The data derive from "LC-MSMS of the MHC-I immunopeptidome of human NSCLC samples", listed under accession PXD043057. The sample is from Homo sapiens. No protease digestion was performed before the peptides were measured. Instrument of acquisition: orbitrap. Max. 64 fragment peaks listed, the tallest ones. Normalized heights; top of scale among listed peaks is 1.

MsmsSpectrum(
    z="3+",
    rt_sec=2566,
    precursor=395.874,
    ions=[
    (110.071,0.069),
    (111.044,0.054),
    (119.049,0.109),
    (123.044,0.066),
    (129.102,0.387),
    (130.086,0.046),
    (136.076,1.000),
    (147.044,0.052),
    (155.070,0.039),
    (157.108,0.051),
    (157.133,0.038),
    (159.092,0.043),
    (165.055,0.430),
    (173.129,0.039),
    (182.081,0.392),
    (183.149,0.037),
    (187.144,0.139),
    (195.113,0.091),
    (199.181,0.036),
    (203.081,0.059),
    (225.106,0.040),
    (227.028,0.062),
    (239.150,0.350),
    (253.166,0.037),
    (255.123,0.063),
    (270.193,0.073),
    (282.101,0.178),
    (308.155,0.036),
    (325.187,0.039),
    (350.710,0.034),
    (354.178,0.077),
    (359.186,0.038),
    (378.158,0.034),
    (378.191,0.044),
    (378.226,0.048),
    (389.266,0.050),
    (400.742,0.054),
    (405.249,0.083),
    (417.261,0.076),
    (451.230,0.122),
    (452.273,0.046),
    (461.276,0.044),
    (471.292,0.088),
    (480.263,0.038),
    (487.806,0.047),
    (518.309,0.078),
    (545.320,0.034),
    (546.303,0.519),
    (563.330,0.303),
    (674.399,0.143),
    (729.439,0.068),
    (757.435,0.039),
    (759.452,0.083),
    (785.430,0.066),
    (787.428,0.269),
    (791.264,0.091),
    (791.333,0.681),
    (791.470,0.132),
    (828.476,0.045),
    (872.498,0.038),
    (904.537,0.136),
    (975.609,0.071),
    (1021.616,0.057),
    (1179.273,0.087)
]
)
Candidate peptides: {"RLFEKMQAY": "99%"}
Chemical formula: C54H84N14O14S
Neutral mass: 1184.600 Da
Assigned peaks:
- 136.076: Y immonium
- 182.081: y1
- 253.166: b2-NH3
- 270.193: b2
- 389.266: a3
- 417.261: b3
- 518.309: a4
- 546.303: b4
- 674.399: b5
- 787.428: b6-H2O